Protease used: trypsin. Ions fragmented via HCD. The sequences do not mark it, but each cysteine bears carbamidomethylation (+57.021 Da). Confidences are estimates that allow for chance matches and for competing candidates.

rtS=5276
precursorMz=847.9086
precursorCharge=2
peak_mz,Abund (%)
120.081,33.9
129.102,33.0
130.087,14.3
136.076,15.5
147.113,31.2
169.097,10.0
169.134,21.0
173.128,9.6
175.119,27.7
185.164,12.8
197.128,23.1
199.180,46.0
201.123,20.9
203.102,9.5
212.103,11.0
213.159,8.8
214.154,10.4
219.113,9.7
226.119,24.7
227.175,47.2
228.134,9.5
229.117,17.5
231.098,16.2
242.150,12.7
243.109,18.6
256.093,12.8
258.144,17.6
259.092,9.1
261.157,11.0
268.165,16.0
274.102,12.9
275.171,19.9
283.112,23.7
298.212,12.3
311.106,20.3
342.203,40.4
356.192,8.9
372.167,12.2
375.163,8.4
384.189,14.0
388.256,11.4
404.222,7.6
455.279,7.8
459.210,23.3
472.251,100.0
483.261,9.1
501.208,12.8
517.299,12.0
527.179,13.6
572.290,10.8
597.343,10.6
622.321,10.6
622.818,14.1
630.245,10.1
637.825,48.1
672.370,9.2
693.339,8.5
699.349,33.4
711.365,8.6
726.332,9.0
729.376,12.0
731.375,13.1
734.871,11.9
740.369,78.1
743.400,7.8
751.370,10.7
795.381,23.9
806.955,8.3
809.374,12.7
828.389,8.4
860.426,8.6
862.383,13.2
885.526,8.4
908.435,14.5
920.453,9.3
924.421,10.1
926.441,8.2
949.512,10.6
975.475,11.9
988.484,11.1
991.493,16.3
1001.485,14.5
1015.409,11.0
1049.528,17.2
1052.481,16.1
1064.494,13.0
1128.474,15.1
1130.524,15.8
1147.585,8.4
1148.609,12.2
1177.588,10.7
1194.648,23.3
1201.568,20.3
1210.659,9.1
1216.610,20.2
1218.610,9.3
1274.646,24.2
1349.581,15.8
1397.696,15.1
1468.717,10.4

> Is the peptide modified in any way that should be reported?
Yes, this peptide carries oxidation on M11.

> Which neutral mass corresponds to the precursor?
Applying (m/z − 1.00728) × 2 yields 1693.803 Da.

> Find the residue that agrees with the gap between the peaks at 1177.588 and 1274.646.
The difference is 97.058, which corresponds to proline (P), residue mass 97.053.

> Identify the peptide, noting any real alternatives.
EGSFPQGQLSM[Oxidation]LQEK - 98%

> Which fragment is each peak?
Imm-F 120.081
y1-H2O 129.102
y1-NH3 130.087
y1 147.113
b3-H2O 256.093
y2-H2O 258.144
b3 274.102
y3 404.222
y4 517.299
y11^2+ 637.825
y12^2+ 711.365
y6 751.370
b9-H2O 926.441
y8-NH3 975.475
y9 1049.528
y10 1177.588
y11 1274.646

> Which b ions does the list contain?
b3.